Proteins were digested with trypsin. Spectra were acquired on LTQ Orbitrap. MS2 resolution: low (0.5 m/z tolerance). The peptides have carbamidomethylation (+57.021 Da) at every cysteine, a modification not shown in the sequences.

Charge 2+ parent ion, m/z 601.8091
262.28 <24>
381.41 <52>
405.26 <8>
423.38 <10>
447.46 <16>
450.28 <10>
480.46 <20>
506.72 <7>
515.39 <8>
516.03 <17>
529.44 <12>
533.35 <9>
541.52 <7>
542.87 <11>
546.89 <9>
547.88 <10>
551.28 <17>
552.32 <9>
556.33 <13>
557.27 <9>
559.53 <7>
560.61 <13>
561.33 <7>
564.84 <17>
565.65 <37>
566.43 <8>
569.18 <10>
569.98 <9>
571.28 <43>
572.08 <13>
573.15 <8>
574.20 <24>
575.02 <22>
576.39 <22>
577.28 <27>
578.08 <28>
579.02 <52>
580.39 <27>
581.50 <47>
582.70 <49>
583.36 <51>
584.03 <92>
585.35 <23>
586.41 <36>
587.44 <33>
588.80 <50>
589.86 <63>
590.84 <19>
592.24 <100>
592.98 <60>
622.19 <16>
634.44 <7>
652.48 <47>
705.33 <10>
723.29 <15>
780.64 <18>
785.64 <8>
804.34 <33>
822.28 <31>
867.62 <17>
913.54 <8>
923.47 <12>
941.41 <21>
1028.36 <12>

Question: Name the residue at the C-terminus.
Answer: It is arginine (R).

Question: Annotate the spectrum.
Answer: 381.41: y3, 480.46: y4, 581.50: y5, 652.48: y6, 780.64: y7, 867.62: y8, 516.03: y9^2, 423.38: b4, 551.28: b5, 622.19: b6, 723.29: b7, 822.28: b8, 634.44: y6-H2O, 405.26: b4-H2O, 533.35: b5-H2O, 705.33: b7-H2O, 804.34: b8-H2O, 592.98: prec-H2O^2

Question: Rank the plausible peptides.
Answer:
#1 GDYSQATVLSR[Label:13C(6)], 0.99